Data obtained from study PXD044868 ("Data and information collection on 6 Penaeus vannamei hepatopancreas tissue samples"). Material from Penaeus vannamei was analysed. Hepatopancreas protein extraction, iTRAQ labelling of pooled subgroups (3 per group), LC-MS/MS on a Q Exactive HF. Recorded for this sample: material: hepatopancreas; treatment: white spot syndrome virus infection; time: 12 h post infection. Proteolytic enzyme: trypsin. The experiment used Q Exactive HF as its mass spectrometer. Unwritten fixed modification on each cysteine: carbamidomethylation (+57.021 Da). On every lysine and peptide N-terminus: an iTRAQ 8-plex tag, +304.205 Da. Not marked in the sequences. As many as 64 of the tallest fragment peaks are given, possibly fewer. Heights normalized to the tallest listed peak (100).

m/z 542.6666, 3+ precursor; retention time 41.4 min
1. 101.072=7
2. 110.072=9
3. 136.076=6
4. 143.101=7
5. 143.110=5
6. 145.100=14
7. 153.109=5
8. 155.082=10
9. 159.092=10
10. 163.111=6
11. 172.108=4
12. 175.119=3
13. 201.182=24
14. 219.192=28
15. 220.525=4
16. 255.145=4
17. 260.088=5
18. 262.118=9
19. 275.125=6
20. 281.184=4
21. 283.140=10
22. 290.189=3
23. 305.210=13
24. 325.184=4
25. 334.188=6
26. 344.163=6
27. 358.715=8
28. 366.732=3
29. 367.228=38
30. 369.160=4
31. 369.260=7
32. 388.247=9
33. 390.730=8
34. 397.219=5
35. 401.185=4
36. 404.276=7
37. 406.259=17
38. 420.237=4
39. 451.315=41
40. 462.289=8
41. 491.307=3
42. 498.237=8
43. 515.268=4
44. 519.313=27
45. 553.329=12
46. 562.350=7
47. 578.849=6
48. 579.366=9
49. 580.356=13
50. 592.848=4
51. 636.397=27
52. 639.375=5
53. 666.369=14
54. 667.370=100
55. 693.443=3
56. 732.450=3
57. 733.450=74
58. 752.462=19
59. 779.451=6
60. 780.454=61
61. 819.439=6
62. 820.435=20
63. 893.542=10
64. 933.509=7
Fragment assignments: y1 at 451.315 | y2^2+ at 290.189 | y3 at 636.397 | y4 at 733.450 | y4^2+ at 367.228 | b1 at 406.259 | b2 at 553.329 | b3 at 667.370 | b4 at 780.454 | b5 at 893.542 | y2-17 at 562.350 | y4-17^2+ at 358.715 | a3 at 639.375 | a4 at 752.462 | int PG at 155.082 | int FN at 262.118 | int PGQ at 283.140 | Imm-Q at 101.072 | whole tag at 305.210
First choice: TFNLLPGQK
Confidence: confident
Modifications: only the fixed ones; Chemical formula: C61[13C]14H124N18[15N]2O19; Monoisotopic mass: 1624.9762 Da; Mass error: +1.1 ppm; Explained intensity: 57%; Organism: Penaeus vannamei; Neutral mass: 1624.978 Da; Order not shown by the fragments: none